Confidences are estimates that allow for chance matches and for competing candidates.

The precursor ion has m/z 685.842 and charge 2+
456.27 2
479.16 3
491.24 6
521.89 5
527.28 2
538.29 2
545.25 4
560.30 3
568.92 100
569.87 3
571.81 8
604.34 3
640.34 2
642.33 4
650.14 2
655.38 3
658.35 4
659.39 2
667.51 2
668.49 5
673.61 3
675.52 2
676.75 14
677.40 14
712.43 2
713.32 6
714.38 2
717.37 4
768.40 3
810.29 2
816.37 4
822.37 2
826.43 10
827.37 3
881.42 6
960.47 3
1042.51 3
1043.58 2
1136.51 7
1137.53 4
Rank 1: SFPNVLAYNMSK 99%
Formula: C62H95N15O18S; Theoretical neutral mass: 1369.6700 Da; Explained intensity: 64%; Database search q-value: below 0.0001; Stretches of unproven order: S1-F2, P3-V5, N9-M10, S11-K12
Peak labels: {"y4+": 479.16, "y5+ +Y": 642.33, "y6+ +A": 713.32, "y7+ +L": 826.43, "y10+ +PNV": 1136.51, "y10++": 568.92, "b5+": 545.25, "b6+ +L": 658.35, "b10+": 1137.53, "b5-H2O+": 527.28, "b6-H2O+": 640.34, "precursor-H2O++": 676.75, "y6+ M+1": 714.38, "y7+ M+1": 827.37}

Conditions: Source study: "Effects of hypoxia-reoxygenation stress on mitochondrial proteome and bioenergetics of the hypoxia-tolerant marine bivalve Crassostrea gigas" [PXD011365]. Species: Magallana gigas. Conditions of this sample: material: gill mitochondria; extract: phosphoprotein-enriched mitochondrial proteins. The digesting enzyme was trypsin. MS2 resolution: low (0.5 m/z tolerance).